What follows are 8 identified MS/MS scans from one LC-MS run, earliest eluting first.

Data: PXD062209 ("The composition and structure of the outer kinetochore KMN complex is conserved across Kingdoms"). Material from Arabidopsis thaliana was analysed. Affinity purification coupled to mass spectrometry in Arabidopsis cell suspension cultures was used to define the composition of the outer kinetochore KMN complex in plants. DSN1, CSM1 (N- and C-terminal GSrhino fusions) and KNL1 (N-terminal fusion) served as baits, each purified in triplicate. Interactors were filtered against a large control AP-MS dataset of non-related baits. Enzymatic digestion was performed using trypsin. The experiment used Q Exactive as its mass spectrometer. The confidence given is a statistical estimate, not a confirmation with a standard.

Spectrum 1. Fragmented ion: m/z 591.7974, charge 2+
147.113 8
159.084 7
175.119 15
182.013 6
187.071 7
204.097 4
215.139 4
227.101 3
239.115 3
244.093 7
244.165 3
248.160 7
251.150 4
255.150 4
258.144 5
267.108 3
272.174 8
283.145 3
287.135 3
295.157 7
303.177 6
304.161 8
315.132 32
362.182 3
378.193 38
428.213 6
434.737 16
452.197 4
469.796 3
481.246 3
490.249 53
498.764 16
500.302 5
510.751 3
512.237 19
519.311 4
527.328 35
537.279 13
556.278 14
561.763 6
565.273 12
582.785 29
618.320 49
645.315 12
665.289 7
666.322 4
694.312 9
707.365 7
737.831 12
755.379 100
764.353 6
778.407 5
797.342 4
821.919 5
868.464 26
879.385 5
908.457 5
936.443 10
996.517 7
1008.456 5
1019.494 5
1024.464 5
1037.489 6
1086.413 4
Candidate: ADQLHESVQR
ID confidence: very strong
Calculated monoisotopic mass: 1181.5789 Da
Matched peaks:
147.113 8 unknown
159.084 7 unknown
175.119 15 y_1
182.013 6 unknown
187.071 7 b_2
204.097 4 unknown
215.139 4 unknown
227.101 3 unknown
239.115 3 internal HE-CO
244.093 7 internal DQ
244.165 3 unknown
248.160 7 unknown
251.150 4 internal LH
255.150 4 unknown
258.144 5 unknown
267.108 3 internal HE
272.174 8 unknown
283.145 3 unknown
287.135 3 a_3
295.157 7 unknown
303.177 6 y_2
304.161 8 unknown
315.132 32 b_3
362.182 3 unknown
378.193 38 y_6++
428.213 6 b_4
434.737 16 y_7++
452.197 4 unknown
469.796 3 unknown
481.246 3 unknown
490.249 53 y_8-NH3++
498.764 16 y_8++
500.302 5 unknown
510.751 3 unknown
512.237 19 unknown
519.311 4 unknown
527.328 35 unknown
537.279 13 a_5
556.278 14 y_9++
561.763 6 unknown
565.273 12 b_5
582.785 29 parent-H2O++
618.320 49 y_5
645.315 12 unknown
665.289 7 unknown
666.322 4 a_6
694.312 9 b_6
707.365 7 unknown
737.831 12 unknown
755.379 100 y_6
764.353 6 unknown
778.407 5 unknown
797.342 4 unknown
821.919 5 unknown
868.464 26 y_7
879.385 5 unknown
908.457 5 unknown
936.443 10 unknown
996.517 7 y_8
1008.456 5 unknown
1019.494 5 unknown
1024.464 5 unknown
1037.489 6 unknown
1086.413 4 unknown

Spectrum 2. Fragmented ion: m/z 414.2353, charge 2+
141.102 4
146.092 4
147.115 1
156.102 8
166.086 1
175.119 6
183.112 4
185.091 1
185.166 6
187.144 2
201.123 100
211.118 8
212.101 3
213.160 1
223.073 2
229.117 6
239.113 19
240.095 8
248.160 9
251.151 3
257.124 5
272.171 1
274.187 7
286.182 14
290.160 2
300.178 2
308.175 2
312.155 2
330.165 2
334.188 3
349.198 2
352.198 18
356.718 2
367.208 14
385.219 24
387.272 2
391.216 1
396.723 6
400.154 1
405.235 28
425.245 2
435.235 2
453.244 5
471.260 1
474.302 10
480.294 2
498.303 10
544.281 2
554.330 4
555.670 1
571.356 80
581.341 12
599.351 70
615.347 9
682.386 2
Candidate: DITIHTK
ID confidence: very strong
Calculated monoisotopic mass: 826.4549 Da
Matched peaks:
141.102 4 unknown
146.092 4 unknown
147.115 1 y_1
156.102 8 unknown
166.086 1 unknown
175.119 6 unknown
183.112 4 unknown
185.091 1 unknown
185.166 6 unknown
187.144 2 unknown
201.123 100 a_2
211.118 8 internal HT-CO
212.101 3 unknown
213.160 1 unknown
223.073 2 unknown
229.117 6 b_2
239.113 19 internal HT
240.095 8 unknown
248.160 9 y_2
251.151 3 internal IH
257.124 5 unknown
272.171 1 unknown
274.187 7 unknown
286.182 14 unknown
290.160 2 unknown
300.178 2 y_5++
308.175 2 unknown
312.155 2 b_3-H2O
330.165 2 b_3
334.188 3 internal TIH-H2O
349.198 2 unknown
352.198 18 internal TIH
356.718 2 y_6++
367.208 14 y_3-H2O
385.219 24 y_3
387.272 2 unknown
391.216 1 unknown
396.723 6 unknown
400.154 1 unknown
405.235 28 unknown
425.245 2 unknown
435.235 2 unknown
453.244 5 internal TIHT
471.260 1 unknown
474.302 10 unknown
480.294 2 y_4-H2O
498.303 10 y_4
544.281 2 unknown
554.330 4 unknown
555.670 1 unknown
571.356 80 unknown
581.341 12 y_5-H2O
599.351 70 y_5
615.347 9 unknown
682.386 2 unknown

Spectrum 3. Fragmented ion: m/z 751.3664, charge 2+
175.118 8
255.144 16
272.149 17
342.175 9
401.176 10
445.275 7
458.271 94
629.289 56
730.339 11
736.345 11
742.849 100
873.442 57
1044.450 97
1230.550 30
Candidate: RDELDSNVDVSPR
ID confidence: strong
Calculated monoisotopic mass: 1500.7168 Da
Matched peaks:
175.118 8 y_1
255.144 16 y_2-NH3
272.149 17 unknown
342.175 9 y_3-NH3
401.176 10 b_3
445.275 7 unknown
458.271 94 y_4
629.289 56 b_5
730.339 11 unknown
736.345 11 unknown
742.849 100 parent-NH3++
873.442 57 y_8
1044.450 97 b_9
1230.550 30 b_11

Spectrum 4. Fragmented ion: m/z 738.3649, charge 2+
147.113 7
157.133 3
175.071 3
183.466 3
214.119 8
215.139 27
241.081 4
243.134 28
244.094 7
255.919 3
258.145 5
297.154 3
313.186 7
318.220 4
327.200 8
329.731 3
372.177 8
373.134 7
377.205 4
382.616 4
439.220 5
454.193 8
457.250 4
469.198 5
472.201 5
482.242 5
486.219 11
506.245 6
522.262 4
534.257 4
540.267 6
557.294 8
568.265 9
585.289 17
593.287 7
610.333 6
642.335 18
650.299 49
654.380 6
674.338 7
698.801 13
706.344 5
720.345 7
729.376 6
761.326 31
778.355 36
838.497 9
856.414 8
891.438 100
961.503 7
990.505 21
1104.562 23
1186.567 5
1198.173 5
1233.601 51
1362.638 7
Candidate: IEENVLQGSETEK
ID confidence: very strong
Calculated monoisotopic mass: 1474.7151 Da
Matched peaks:
147.113 7 y_1
157.133 3 unknown
175.071 3 unknown
183.466 3 unknown
214.119 8 internal NV
215.139 27 a_2
241.081 4 unknown
243.134 28 b_2
244.094 7 internal EN
255.919 3 unknown
258.145 5 y_2-H2O
297.154 3 unknown
313.186 7 unknown
318.220 4 unknown
327.200 8 unknown
329.731 3 unknown
372.177 8 b_3
373.134 7 internal EEN
377.205 4 y_3
382.616 4 unknown
439.220 5 unknown
454.193 8 unknown
457.250 4 unknown
469.198 5 b_4-NH3
472.201 5 internal EENV
482.242 5 unknown
486.219 11 b_4
506.245 6 y_4
522.262 4 unknown
534.257 4 unknown
540.267 6 unknown
557.294 8 a_5
568.265 9 b_5-NH3
585.289 17 b_5
593.287 7 y_5
610.333 6 unknown
642.335 18 unknown
650.299 49 y_6
654.380 6 unknown
674.338 7 unknown
698.801 13 unknown
706.344 5 unknown
720.345 7 unknown
729.376 6 unknown
761.326 31 y_7-NH3
778.355 36 y_7
838.497 9 unknown
856.414 8 unknown
891.438 100 y_8
961.503 7 unknown
990.505 21 y_9
1104.562 23 y_10
1186.567 5 unknown
1198.173 5 unknown
1233.601 51 y_11
1362.638 7 y_12

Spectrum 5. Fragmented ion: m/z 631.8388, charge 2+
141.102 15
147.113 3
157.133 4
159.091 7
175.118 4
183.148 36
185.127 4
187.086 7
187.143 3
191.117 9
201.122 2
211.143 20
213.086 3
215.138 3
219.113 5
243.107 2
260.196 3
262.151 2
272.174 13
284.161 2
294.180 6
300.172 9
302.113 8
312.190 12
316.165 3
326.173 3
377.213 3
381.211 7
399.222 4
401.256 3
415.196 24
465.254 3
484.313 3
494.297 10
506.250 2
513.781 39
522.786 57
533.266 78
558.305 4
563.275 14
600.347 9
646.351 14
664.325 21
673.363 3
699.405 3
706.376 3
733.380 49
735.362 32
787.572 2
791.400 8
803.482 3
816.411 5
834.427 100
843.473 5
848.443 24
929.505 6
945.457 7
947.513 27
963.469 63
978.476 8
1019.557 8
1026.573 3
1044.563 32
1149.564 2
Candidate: FAPLTSLPSSSR
ID confidence: very strong
Calculated monoisotopic mass: 1261.6667 Da
Protein match: (thale cress) hypothetical protein (At5g18540, A0A178ULJ7)
Location: 23-34
Matched peaks:
141.102 15 unknown
147.113 3 unknown
157.133 4 unknown
159.091 7 unknown
175.118 4 y_1
183.148 36 internal PL-CO
185.127 4 unknown
187.086 7 unknown
187.143 3 internal LT-CO
191.117 9 a_2
201.122 2 internal SL
211.143 20 internal PL
213.086 3 unknown
215.138 3 internal LT
219.113 5 b_2
243.107 2 unknown
260.196 3 unknown
262.151 2 y_2
272.174 13 unknown
284.161 2 unknown
294.180 6 internal PLT-H2O
300.172 9 unknown
302.113 8 unknown
312.190 12 internal PLT
316.165 3 b_3
326.173 3 unknown
377.213 3 unknown
381.211 7 unknown
399.222 4 internal PLTS
401.256 3 unknown
415.196 24 unknown
465.254 3 y_9-H2O++
484.313 3 unknown
494.297 10 unknown
506.250 2 unknown
513.781 39 y_10-H2O++
522.786 57 y_10++
533.266 78 y_5
558.305 4 y_11++
563.275 14 unknown
600.347 9 unknown
646.351 14 y_6
664.325 21 unknown
673.363 3 unknown
699.405 3 unknown
706.376 3 unknown
733.380 49 y_7
735.362 32 unknown
787.572 2 unknown
791.400 8 unknown
803.482 3 unknown
816.411 5 y_8-H2O
834.427 100 y_8
843.473 5 unknown
848.443 24 unknown
929.505 6 y_9-H2O
945.457 7 unknown
947.513 27 y_9
963.469 63 unknown
978.476 8 unknown
1019.557 8 unknown
1026.573 3 unknown
1044.563 32 y_10
1149.564 2 unknown

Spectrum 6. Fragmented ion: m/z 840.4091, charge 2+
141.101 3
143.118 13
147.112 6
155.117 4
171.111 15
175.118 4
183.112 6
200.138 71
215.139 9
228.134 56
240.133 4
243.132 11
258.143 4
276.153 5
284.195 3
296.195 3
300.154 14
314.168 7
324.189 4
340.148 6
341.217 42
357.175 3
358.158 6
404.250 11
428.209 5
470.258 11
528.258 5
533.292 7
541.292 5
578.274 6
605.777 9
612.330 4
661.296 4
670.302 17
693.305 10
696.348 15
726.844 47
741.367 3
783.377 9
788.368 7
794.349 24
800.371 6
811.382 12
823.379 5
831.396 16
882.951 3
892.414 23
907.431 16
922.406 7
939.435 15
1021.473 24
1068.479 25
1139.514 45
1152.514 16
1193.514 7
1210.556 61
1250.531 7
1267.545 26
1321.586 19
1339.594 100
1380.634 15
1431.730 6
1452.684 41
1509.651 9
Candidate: NLIEAAEQDYEKEK
ID confidence: very strong
Calculated monoisotopic mass: 1678.8050 Da
Matched peaks:
141.101 3 unknown
143.118 13 unknown
147.112 6 y_1
155.117 4 unknown
171.111 15 unknown
175.118 4 unknown
183.112 6 unknown
200.138 71 a_2
215.139 9 internal IE-CO
228.134 56 b_2
240.133 4 unknown
243.132 11 internal IE
258.143 4 y_2-H2O
276.153 5 y_2
284.195 3 unknown
296.195 3 unknown
300.154 14 unknown
314.168 7 internal IEA
324.189 4 b_3-NH3
340.148 6 unknown
341.217 42 b_3
357.175 3 unknown
358.158 6 unknown
404.250 11 y_3
428.209 5 unknown
470.258 11 b_4
528.258 5 unknown
533.292 7 y_4
541.292 5 b_5
578.274 6 unknown
605.777 9 y_10++
612.330 4 b_6
661.296 4 y_11-H2O++
670.302 17 y_11++
693.305 10 unknown
696.348 15 y_5
726.844 47 y_12++
741.367 3 b_7
783.377 9 y_13++
788.368 7 unknown
794.349 24 y_6-NH3
800.371 6 unknown
811.382 12 y_6
823.379 5 unknown
831.396 16 parent-H2O++
882.951 3 unknown
892.414 23 unknown
907.431 16 unknown
922.406 7 y_7-NH3
939.435 15 y_7
1021.473 24 unknown
1068.479 25 y_8
1139.514 45 y_9
1152.514 16 unknown
1193.514 7 y_10-NH3
1210.556 61 y_10
1250.531 7 unknown
1267.545 26 unknown
1321.586 19 y_11-H2O
1339.594 100 y_11
1380.634 15 unknown
1431.730 6 unknown
1452.684 41 y_12
1509.651 9 unknown

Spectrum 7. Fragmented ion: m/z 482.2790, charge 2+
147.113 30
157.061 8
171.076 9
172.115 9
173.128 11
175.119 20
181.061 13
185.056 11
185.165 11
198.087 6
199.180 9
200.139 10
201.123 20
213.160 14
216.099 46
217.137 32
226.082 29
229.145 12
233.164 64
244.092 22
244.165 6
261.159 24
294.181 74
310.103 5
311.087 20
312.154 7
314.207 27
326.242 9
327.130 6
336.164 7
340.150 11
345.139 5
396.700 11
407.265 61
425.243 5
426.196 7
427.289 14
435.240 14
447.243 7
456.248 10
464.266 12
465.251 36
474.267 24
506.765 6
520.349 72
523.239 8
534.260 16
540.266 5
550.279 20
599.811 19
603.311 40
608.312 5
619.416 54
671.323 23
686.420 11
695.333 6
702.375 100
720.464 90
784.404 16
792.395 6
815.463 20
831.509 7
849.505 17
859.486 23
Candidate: NETVLLFK
ID confidence: very strong
Calculated monoisotopic mass: 962.5437 Da
Matched peaks:
147.113 30 y_1
157.061 8 unknown
171.076 9 unknown
172.115 9 unknown
173.128 11 unknown
175.119 20 unknown
181.061 13 unknown
185.056 11 unknown
185.165 11 unknown
198.087 6 unknown
199.180 9 unknown
200.139 10 unknown
201.123 20 unknown
213.160 14 unknown
216.099 46 a_2
217.137 32 unknown
226.082 29 b_2-H2O
229.145 12 unknown
233.164 64 unknown
244.092 22 b_2
244.165 6 unknown
261.159 24 unknown
294.181 74 y_2
310.103 5 unknown
311.087 20 unknown
312.154 7 unknown
314.207 27 internal TVL
326.242 9 internal VLL
327.130 6 b_3-H2O
336.164 7 unknown
340.150 11 unknown
345.139 5 b_3
396.700 11 unknown
407.265 61 y_3
425.243 5 unknown
426.196 7 b_4-H2O
427.289 14 internal TVLL
435.240 14 unknown
447.243 7 unknown
456.248 10 unknown
464.266 12 unknown
465.251 36 unknown
474.267 24 unknown
506.765 6 unknown
520.349 72 y_4
523.239 8 unknown
534.260 16 unknown
540.266 5 b_5-NH3
550.279 20 unknown
599.811 19 unknown
603.311 40 unknown
608.312 5 unknown
619.416 54 y_5
671.323 23 unknown
686.420 11 unknown
695.333 6 unknown
702.375 100 unknown
720.464 90 y_6
784.404 16 unknown
792.395 6 unknown
815.463 20 unknown
831.509 7 unknown
849.505 17 y_7
859.486 23 unknown

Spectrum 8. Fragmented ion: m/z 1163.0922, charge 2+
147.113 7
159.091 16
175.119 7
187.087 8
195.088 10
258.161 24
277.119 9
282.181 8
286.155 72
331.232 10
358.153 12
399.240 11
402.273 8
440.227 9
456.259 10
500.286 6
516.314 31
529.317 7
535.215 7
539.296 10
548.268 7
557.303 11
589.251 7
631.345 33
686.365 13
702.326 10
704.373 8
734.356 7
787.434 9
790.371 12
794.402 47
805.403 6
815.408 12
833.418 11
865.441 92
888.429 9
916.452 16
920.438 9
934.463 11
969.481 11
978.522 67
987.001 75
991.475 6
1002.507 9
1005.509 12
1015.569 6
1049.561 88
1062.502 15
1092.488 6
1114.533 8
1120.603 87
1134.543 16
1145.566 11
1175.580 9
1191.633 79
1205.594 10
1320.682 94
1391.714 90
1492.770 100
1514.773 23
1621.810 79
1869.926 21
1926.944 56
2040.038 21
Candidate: VWLGTFETAEAAALAYDNAALK
ID confidence: very strong
Calculated monoisotopic mass: 2324.1689 Da
Matched peaks:
147.113 7 y_1
159.091 16 immonium W
175.119 7 unknown
187.087 8 unknown
195.088 10 unknown
258.161 24 a_2
277.119 9 internal FE
282.181 8 unknown
286.155 72 b_2
331.232 10 y_3
358.153 12 unknown
399.240 11 b_3
402.273 8 y_4
440.227 9 unknown
456.259 10 b_4
500.286 6 unknown
516.314 31 y_5
529.317 7 a_5
535.215 7 unknown
539.296 10 b_5-H2O
548.268 7 unknown
557.303 11 b_5
589.251 7 unknown
631.345 33 y_6
686.365 13 b_6-H2O
702.326 10 unknown
704.373 8 b_6
734.356 7 unknown
787.434 9 unknown
790.371 12 unknown
794.402 47 y_7
805.403 6 unknown
815.408 12 b_7-H2O
833.418 11 b_7
865.441 92 y_8
888.429 9 unknown
916.452 16 b_8-H2O
920.438 9 unknown
934.463 11 b_8
969.481 11 unknown
978.522 67 y_9
987.001 75 unknown
991.475 6 unknown
1002.507 9 unknown
1005.509 12 b_9
1015.569 6 unknown
1049.561 88 y_10
1062.502 15 unknown
1092.488 6 unknown
1114.533 8 unknown
1120.603 87 y_11
1134.543 16 b_10
1145.566 11 unknown
1175.580 9 unknown
1191.633 79 y_12
1205.594 10 b_11
1320.682 94 y_13
1391.714 90 y_14
1492.770 100 y_15
1514.773 23 unknown
1621.810 79 y_16
1869.926 21 y_18
1926.944 56 y_19
2040.038 21 y_20